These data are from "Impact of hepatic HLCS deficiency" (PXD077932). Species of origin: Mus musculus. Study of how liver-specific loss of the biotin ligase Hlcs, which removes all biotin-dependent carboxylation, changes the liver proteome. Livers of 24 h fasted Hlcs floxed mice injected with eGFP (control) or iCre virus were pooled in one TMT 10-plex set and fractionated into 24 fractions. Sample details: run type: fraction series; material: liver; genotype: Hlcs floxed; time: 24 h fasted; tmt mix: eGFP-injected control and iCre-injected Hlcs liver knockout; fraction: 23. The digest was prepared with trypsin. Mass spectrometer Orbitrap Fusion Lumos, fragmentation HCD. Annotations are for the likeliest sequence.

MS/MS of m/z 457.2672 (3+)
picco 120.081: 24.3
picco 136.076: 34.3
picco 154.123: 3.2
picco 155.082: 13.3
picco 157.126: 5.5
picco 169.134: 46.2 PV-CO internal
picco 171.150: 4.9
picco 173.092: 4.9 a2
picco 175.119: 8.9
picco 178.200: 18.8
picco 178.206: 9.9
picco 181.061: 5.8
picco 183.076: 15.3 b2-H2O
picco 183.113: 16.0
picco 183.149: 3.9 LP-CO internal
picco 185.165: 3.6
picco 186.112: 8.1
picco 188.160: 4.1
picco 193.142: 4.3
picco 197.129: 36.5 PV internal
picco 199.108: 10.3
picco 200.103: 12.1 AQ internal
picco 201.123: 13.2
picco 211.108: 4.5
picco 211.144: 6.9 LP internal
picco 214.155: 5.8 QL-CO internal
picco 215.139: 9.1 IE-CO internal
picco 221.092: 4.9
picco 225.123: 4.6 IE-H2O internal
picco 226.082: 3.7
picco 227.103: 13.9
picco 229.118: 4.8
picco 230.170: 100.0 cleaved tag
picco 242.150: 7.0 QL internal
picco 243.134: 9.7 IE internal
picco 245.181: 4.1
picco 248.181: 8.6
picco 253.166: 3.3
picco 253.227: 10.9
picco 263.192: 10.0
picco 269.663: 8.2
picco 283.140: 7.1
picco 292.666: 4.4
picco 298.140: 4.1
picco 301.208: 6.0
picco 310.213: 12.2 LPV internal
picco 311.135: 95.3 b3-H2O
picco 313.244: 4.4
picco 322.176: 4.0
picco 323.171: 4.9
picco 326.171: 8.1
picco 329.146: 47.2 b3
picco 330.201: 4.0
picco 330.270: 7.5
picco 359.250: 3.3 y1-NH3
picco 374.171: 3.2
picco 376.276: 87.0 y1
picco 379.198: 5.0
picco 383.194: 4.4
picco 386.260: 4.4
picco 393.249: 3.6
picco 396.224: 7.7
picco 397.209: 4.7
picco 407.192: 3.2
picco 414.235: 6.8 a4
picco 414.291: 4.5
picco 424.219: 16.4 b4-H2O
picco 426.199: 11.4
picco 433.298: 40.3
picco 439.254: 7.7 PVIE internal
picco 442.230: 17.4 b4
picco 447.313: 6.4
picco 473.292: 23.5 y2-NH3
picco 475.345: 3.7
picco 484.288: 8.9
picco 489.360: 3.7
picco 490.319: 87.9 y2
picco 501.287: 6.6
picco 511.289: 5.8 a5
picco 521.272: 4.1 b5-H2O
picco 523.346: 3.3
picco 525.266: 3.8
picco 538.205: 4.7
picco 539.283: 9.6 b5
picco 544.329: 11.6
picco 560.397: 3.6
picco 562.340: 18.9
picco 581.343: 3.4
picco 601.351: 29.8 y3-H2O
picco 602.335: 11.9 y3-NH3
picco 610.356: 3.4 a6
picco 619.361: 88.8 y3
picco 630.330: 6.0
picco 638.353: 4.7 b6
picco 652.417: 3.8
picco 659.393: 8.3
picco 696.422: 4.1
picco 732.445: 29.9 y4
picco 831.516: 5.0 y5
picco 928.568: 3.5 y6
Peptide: EAQLPVIENK[TMT6plex]
Conf.: 99%
PTMs: a TMT 6/10/11-plex tag on K10
Calculated monoisotopic mass: 1368.7816 Da
Share of listed intensity explained: 63%
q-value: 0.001
Protein's organism: Mus musculus
Order not shown by the fragments: E1-Q3